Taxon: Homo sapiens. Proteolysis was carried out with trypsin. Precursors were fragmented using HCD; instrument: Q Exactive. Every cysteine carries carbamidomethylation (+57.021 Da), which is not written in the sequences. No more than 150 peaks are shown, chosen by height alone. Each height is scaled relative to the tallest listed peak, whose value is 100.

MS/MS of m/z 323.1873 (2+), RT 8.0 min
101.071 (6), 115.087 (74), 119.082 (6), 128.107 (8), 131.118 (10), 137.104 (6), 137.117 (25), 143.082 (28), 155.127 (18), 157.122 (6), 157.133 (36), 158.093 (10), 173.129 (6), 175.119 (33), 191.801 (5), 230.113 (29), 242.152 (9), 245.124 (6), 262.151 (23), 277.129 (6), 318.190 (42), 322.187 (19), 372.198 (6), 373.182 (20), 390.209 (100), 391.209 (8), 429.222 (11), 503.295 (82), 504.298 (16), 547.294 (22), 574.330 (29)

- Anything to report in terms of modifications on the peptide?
  Negative.

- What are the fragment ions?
  y1 175.119, y2 262.151, y4 390.209, y5 503.295, y6 574.330, b2 143.082, y1-NH3 158.093, y2-NH3 245.124, y4-H2O 372.198, y4-NH3 373.182, a2 115.087, LAG internal 242.152, y4 13C 391.209, y5 13C 504.298

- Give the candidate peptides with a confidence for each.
  - AALAGSR: 0.95

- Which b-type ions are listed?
  b2.

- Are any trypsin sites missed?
  None.